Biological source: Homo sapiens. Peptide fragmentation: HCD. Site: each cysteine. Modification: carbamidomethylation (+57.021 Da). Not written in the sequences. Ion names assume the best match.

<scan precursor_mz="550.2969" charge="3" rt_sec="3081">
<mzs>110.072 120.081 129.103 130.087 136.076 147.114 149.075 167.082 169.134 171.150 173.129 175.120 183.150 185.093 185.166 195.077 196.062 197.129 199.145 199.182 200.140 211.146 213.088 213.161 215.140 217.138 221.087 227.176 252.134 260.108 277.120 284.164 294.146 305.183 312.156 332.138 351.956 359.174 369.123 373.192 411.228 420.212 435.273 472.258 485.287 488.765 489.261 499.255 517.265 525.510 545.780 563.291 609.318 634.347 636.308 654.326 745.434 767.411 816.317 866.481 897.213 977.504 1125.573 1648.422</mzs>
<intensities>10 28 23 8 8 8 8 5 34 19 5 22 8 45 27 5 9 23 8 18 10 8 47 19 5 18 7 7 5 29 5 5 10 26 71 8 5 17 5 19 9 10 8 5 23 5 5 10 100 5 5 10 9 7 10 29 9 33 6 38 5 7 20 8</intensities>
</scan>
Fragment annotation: 147.114 -> y1 +K | 305.183 -> y3 +GT | 420.212 -> y4 +D | 517.265 -> y5 +P | 654.326 -> y6 +H | 767.411 -> y7 +I | 866.481 -> y8 +V | 1125.573 -> y10 +MQ | 563.291 -> y10++ | 213.088 -> b2 +DP | 312.156 -> b3 +V | 411.228 -> b4 +V | 129.103 -> y1-H2O | 130.087 -> y1-NH3 | 499.255 -> y5-H2O | 636.308 -> y6-H2O | 977.504 -> y9-NH3 | 488.765 -> y9-H2O++ | 489.261 -> y9-NH3++ | 195.077 -> b2-H2O | 294.146 -> b3-H2O | 185.093 -> a2 | 284.164 -> a3 | 169.134 -> internal-PV-CO | 171.150 -> internal-VV-CO | 185.166 -> internal-VI-CO | 197.129 -> internal-PV | 199.145 -> internal-VV | 213.161 -> internal-VI | 260.108 -> internal-MQ | 359.174 -> internal-MQV | 373.192 -> internal-IMQ | 110.072 -> imm. H
Sequences that fit:
1. DPVVIMQVIHPDGTK: 0.99
Mods: none; Mass error: +2.1 ppm; Share of listed intensity explained: 72%; Backbone bonds with an ion: 11 of 14; Source protein: NAD-capped RNA hydrolase NUDT12 (NUDT12, Q9BQG2); Residues: 322-336; Protein's organism: Homo sapiens; Measured neutral mass: 1647.869 Da